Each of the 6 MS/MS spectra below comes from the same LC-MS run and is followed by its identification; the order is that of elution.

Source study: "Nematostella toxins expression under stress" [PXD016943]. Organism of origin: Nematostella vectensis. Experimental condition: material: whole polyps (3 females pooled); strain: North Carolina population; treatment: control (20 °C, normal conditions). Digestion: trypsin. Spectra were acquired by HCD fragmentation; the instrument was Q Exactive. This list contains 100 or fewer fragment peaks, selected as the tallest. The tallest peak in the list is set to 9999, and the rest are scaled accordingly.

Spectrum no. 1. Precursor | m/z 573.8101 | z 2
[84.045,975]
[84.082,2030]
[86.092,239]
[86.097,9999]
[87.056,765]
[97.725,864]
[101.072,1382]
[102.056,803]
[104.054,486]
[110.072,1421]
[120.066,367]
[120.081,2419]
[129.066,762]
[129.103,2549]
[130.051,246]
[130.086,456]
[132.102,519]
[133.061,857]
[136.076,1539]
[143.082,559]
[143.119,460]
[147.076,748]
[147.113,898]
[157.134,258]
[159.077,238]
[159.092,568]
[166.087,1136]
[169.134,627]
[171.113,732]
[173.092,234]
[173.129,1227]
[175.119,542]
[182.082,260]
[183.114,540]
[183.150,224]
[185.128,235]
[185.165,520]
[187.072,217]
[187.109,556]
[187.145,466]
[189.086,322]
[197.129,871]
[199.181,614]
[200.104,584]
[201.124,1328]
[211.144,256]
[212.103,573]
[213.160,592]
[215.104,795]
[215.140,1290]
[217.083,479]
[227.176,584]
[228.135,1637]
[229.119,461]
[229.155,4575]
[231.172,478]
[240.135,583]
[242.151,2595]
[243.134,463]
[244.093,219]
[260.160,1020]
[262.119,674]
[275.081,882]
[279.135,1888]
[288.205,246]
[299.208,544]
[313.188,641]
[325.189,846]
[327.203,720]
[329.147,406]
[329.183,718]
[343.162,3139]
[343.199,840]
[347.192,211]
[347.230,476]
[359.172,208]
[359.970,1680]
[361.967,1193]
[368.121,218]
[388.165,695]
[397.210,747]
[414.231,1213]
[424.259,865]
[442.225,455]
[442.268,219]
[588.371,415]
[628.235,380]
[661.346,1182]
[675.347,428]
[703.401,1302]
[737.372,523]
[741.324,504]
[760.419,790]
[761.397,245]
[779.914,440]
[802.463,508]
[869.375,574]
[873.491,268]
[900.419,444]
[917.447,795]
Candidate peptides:
* AGDTVDLQSLK (confident)
Interpreted peaks:
m/z 147.113: y1
m/z 347.230: y3
m/z 588.371: y5
m/z 703.401: y6
m/z 802.463: y7
m/z 129.066: b2
m/z 244.093: b3
m/z 129.103: y1-H2O
m/z 130.086: y1-NH3
m/z 343.199: y6-H2O(2+)
m/z 101.072: a2
m/z 84.045: imm Q-NH3
m/z 84.082: imm K-NH3
m/z 86.097: imm L/I

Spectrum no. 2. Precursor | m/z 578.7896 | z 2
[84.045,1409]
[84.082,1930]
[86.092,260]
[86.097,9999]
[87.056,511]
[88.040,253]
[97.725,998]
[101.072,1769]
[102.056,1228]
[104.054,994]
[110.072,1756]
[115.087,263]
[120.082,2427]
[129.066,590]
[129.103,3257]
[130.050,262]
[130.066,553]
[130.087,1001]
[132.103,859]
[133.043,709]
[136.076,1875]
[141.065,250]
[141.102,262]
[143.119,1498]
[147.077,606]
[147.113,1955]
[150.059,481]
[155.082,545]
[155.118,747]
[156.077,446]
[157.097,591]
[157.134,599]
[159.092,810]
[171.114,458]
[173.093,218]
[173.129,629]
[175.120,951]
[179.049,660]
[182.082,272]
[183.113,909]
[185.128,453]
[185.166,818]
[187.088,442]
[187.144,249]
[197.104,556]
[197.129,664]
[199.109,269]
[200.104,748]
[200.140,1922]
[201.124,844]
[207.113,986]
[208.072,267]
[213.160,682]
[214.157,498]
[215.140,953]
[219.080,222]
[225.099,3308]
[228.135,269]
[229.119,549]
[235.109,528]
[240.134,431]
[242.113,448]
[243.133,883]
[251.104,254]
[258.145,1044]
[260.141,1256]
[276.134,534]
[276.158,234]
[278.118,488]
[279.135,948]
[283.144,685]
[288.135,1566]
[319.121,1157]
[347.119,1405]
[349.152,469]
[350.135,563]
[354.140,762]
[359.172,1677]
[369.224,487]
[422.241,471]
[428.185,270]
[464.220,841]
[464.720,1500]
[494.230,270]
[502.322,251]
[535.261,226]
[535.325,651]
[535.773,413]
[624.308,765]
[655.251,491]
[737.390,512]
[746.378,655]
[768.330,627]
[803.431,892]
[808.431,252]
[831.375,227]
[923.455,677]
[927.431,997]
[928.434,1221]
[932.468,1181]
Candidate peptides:
* SHEWDLLEK (confident)
Interpreted peaks:
m/z 147.113: y1
m/z 276.158: y2
m/z 502.322: y4
m/z 803.431: y6
m/z 932.468: y7
m/z 535.261: y8(2+)
m/z 225.099: b2
m/z 354.140: b3
m/z 655.251: b5
m/z 768.330: b6
m/z 129.103: y1-H2O
m/z 130.087: y1-NH3
m/z 258.145: y2-H2O
m/z 319.121: b5-H2O(2+)
m/z 197.104: a2
m/z 84.045: imm E-H2O
m/z 84.082: imm K-NH3
m/z 86.097: imm L/I
m/z 88.040: imm D
m/z 102.056: imm E
m/z 110.072: imm H
m/z 159.092: imm W

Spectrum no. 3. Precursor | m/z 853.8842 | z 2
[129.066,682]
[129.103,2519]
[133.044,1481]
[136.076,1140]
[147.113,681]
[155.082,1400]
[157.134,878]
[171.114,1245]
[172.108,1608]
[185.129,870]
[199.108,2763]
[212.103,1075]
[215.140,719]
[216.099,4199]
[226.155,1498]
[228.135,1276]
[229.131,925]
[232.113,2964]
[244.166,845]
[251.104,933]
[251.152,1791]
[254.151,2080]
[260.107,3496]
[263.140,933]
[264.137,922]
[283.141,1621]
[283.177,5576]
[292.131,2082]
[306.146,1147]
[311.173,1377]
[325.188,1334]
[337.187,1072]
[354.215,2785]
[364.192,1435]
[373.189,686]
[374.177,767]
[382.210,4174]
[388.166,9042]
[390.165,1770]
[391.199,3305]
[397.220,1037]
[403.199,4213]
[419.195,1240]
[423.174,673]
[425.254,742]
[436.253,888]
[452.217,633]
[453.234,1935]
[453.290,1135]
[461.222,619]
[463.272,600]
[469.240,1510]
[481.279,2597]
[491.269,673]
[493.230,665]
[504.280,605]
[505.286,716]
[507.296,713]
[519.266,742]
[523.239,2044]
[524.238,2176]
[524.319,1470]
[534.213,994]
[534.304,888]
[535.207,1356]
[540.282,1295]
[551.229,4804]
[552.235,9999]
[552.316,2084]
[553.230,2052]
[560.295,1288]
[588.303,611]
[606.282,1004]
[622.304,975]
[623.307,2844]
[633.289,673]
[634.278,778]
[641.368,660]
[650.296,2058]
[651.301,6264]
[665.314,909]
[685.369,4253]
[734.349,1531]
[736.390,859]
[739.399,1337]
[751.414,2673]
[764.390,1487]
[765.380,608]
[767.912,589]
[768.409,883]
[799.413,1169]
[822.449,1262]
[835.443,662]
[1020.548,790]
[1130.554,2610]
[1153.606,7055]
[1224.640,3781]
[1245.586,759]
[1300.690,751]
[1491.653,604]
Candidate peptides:
* TNMDDPDALGGEVMNK (fairly confident)
Interpreted peaks:
m/z 147.113: y1
m/z 491.269: y4
m/z 734.349: y7
m/z 1130.554: y11
m/z 1245.586: y12
m/z 1491.653: y14
m/z 216.099: b2
m/z 129.103: y1-H2O

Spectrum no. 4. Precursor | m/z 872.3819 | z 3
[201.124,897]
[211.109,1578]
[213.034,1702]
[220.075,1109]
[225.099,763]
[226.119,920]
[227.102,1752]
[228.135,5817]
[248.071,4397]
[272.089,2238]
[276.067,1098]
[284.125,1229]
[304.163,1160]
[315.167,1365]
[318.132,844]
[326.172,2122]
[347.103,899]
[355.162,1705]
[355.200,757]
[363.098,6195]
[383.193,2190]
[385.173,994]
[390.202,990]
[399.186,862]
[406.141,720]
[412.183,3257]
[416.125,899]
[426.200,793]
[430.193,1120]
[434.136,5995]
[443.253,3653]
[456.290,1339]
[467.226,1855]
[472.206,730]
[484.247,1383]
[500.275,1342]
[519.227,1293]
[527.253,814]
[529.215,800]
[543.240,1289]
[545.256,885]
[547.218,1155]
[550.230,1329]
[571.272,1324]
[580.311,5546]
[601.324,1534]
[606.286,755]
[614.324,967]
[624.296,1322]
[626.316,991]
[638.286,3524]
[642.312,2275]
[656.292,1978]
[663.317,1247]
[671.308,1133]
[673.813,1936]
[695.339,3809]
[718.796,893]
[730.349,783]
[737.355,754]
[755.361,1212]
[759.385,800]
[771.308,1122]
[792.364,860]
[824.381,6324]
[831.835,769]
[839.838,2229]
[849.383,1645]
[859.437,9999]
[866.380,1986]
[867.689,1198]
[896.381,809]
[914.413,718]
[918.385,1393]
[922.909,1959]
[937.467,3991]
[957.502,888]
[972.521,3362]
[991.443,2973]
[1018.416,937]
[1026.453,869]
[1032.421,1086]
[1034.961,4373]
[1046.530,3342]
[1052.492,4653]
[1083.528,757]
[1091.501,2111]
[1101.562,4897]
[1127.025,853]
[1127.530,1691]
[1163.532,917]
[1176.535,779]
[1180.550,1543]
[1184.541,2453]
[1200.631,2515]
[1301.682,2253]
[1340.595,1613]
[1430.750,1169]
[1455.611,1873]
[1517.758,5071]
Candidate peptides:
* SC[+57.0215]DALSHFNKDC[+57.0215]QDIEDLYER (confident)
Interpreted peaks:
m/z 304.163: y2
m/z 467.226: y3
m/z 580.311: y4
m/z 695.339: y5
m/z 824.381: y6
m/z 937.467: y7
m/z 1052.492: y8
m/z 1180.550: y9
m/z 1340.595: y10
m/z 1455.611: y11
m/z 792.364: y12(2+)
m/z 849.383: y13(2+)
m/z 922.909: y14(2+)
m/z 991.443: y15(2+)
m/z 1034.961: y16(2+)
m/z 1091.501: y17(2+)
m/z 1127.025: y18(2+)
m/z 1184.541: y19(2+)
m/z 248.071: b2
m/z 363.098: b3
m/z 434.136: b4
m/z 547.218: b5
m/z 771.308: b7
m/z 918.385: b8
m/z 1032.421: b9
m/z 839.838: b14(2+)
m/z 896.381: b15(2+)
m/z 1018.416: b17(2+)
m/z 1163.532: y9-NH3
m/z 1026.453: y16-NH3(2+)
m/z 416.125: b4-H2O
m/z 529.215: b5-H2O
m/z 220.075: a2
m/z 406.141: a4
m/z 519.227: a5
m/z 866.380: precursor-H2O(3+)
m/z 201.124: internal LS
m/z 225.099: internal SH
m/z 276.067: internal C[+57.0215]D
m/z 347.103: internal C[+57.0215]DA
m/z 1127.530: y18(2+) iso1
Looks chimeric with: VQSETVELPVLC[+57.0215]GGEK, 2+, precursor 872.95. Ions: b2 228.135, b3 315.167, y4 390.202, b5 545.256, y5 550.230, y6 663.317, y8 859.437, y9 972.521, y10 1101.562, y11 1200.631, y12 1301.682, y14 1517.758

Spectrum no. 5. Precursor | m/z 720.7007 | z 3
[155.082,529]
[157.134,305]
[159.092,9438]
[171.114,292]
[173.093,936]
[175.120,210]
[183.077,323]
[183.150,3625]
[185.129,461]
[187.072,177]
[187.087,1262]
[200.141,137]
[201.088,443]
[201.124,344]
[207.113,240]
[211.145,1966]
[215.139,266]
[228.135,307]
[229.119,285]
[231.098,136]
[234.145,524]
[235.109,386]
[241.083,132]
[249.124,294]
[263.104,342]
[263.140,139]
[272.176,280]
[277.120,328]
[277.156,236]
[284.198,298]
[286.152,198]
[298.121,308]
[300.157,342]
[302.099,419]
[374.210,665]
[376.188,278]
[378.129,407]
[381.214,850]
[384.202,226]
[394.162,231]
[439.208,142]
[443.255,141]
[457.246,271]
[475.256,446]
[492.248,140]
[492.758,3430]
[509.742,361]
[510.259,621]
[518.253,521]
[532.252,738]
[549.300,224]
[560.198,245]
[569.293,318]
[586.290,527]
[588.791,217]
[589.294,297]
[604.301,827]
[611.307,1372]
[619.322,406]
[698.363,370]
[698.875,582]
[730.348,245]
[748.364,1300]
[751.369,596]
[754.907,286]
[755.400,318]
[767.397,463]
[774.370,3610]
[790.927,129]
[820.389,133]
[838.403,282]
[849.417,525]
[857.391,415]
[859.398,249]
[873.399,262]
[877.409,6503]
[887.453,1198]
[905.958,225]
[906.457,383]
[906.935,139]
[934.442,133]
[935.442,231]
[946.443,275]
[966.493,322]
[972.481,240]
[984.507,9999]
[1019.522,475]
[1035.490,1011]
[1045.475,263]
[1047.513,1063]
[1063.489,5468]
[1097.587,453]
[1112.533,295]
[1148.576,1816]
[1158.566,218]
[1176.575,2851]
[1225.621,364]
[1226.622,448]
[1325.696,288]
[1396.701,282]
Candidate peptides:
* ERVSFEEWLPIYTEFSK (confident)
Interpreted peaks:
m/z 234.145: y2
m/z 381.214: y3
m/z 510.259: y4
m/z 611.307: y5
m/z 774.370: y6
m/z 887.453: y7
m/z 984.507: y8
m/z 492.758: y8(2+)
m/z 1097.587: y9
m/z 549.300: y9(2+)
m/z 286.152: b2
m/z 619.322: b5
m/z 748.364: b6
m/z 877.409: b7
m/z 439.208: b7(2+)
m/z 1063.489: b8
m/z 532.252: b8(2+)
m/z 1176.575: b9
m/z 588.791: b9(2+)
m/z 492.248: y4-H2O
m/z 966.493: y8-H2O
m/z 730.348: b6-H2O
m/z 859.398: b7-H2O
m/z 1045.475: b8-H2O
m/z 1158.566: b9-H2O
m/z 849.417: a7
m/z 1035.490: a8
m/z 1148.576: a9
m/z 183.150: internal LP-CO
m/z 207.113: internal SF-CO
m/z 211.145: internal LP
m/z 231.098: internal TE
m/z 235.109: internal SF
m/z 249.124: internal FE-CO
m/z 277.120: internal FE
m/z 277.156: internal IY
m/z 374.210: internal PIY
m/z 394.162: internal YTE
m/z 475.256: internal PIYT
m/z 604.301: internal PIYTE
m/z 751.369: internal PIYTEF
m/z 159.092: imm W
m/z 589.294: b9(2+) iso1

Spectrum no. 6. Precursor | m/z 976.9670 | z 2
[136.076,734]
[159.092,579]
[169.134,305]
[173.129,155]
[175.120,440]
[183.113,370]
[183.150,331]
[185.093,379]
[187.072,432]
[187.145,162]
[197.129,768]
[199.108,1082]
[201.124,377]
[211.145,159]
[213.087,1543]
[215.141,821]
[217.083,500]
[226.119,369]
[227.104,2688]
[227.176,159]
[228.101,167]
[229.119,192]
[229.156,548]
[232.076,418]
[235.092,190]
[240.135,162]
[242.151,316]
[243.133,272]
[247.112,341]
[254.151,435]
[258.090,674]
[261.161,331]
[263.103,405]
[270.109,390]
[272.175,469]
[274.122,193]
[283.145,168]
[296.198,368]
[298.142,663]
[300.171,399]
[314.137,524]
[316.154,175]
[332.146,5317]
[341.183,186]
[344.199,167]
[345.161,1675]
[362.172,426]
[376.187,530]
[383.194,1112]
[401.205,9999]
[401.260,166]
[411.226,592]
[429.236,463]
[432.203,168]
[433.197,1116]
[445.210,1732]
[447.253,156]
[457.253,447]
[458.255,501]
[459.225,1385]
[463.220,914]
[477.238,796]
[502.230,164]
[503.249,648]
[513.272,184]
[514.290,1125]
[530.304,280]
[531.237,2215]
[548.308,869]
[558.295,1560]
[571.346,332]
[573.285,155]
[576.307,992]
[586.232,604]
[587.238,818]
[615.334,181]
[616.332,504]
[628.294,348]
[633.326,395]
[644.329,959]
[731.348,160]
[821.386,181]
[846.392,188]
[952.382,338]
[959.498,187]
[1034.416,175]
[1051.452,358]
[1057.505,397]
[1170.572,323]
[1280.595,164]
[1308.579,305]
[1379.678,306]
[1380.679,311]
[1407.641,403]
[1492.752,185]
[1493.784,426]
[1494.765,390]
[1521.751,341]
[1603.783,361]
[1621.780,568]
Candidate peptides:
* GEIDYENMVKEVLTPES (confident)
Interpreted peaks:
m/z 235.092: y2
m/z 332.146: y3
m/z 433.197: y4
m/z 187.072: b2
m/z 952.382: b8
m/z 1051.452: b9
m/z 1308.579: b11
m/z 1407.641: b12
m/z 1621.780: b14
m/z 217.083: y2-H2O
m/z 314.137: y3-H2O
m/z 558.295: y10-NH3(2+)
m/z 1034.416: b9-NH3
m/z 1603.783: b14-H2O
m/z 1280.595: a11
m/z 136.076: imm Y